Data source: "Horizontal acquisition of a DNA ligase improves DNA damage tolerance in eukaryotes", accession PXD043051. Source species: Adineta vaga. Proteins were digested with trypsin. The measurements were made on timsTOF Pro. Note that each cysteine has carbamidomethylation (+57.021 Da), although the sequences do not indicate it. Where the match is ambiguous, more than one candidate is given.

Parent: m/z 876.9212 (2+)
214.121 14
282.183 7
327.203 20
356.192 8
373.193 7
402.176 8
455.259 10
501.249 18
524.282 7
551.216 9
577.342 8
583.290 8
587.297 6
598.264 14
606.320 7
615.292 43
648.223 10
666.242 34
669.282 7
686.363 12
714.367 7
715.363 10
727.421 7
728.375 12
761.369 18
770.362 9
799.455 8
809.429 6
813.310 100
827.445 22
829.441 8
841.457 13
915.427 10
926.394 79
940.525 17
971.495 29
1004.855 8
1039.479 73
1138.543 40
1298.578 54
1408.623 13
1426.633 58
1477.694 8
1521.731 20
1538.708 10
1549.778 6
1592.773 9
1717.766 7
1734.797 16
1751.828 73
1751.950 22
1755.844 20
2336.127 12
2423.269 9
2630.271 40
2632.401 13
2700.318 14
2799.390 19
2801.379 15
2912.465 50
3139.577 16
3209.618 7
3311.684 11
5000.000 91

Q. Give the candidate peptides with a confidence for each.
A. VNLQCVLLFDCDEK (prob. 99%)

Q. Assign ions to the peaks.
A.
ion	m/z
y6	813.310
y7	926.394
y8	1039.479
y11	1426.633
y10	1298.578
b5	615.292
y9	1138.543
y5	666.242
b7	827.445
b3	327.203
y12-H2O	1521.731
internal-LQCV	501.249
y12-H2O 2+	761.369
b8	940.525
b2	214.121
b5-NH3	598.264
y11-H2O	1408.623
a6	686.363
y5-H2O	648.223
b4	455.259
y4	551.216
y12 2+	770.362
a7	799.455
b12	1477.694
internal-NLQ	356.192
b6	714.367
internal-CVL	373.193
b7-H2O	809.429
a5	587.297